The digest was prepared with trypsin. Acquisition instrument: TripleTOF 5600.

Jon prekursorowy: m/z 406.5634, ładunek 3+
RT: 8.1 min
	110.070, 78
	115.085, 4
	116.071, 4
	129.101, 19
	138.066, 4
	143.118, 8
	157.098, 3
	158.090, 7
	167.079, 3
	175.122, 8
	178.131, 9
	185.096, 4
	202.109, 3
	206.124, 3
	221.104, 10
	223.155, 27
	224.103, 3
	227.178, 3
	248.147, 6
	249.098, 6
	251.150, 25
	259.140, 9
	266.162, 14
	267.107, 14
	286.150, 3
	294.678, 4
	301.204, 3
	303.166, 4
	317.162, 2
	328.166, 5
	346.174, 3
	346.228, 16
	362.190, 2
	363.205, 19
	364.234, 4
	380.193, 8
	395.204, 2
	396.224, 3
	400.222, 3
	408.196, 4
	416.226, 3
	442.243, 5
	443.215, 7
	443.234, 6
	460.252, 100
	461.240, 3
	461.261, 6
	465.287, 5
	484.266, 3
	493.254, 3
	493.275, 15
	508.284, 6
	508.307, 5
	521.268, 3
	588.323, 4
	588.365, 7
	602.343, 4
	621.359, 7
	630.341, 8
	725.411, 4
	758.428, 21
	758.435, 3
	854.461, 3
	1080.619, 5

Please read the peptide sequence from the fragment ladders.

The precursor's neutral mass is 1216.668 Da, given m/z 406.5634 and charge 3+.

The y ions, taken from the C-terminus, build up from water plus a proton (19.018):
y1 175.122: +156.104 = R
y3 363.205: +188.083 = possibly S + T
y4 460.252: +97.047 = P
y6 725.411: +265.159 = possibly H + K
y7 854.461: +129.050 = E
y9 1080.619: +226.158 = a gap consistent with L/I + L/I
Beyond the last y ion, up to the whole peptide (MH+): 137.06 = H

b ions: N-terminus first, starting mass one proton (1.007):
b2 251.150: +250.143 = possibly H + L/I
b3 364.234: +113.084 = L/I
b4 493.275: +129.041 = E
b5 630.341: +137.066 = H
b6 758.428: +128.087 = K

The complement of y 1080.619 lies 113.09 from b 251.150: L/I

Partial sequence: HLLEHKP<gap 188.083>R. L is written for L/I.

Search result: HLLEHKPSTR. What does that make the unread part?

ST weighs 188.080, for the gap of 188.083.
Calculated mass 1216.668 Da; observed 1216.668 Da.

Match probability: 0.99
Explained peaks: 110.070 = imm. H, 158.090 = y(1)-NH3+, 175.122 = y(1)+, 223.155 = a(2)+, 227.178 = LL internal, 249.098 = EH-H2O internal, 251.150 = b(2)+, 259.140 = y(2)-NH3+, 266.162 = HK internal, 267.107 = EH internal, 294.678 = y(5)++, 346.174 = y(3)-NH3+, 346.228 = b(3)-H2O+, 363.205 = y(3)+, 364.234 = b(3)+, 380.193 = LEH internal, 395.204 = EHK internal, 442.243 = y(4)-H2O+, 460.252 = y(4)+, 484.266 = y(8)++, 493.275 = b(4)+, 602.343 = a(5)+, 630.341 = b(5)+, 725.411 = y(6)+, 758.428 = b(6)+, 854.461 = y(7)+, 1080.619 = y(9)+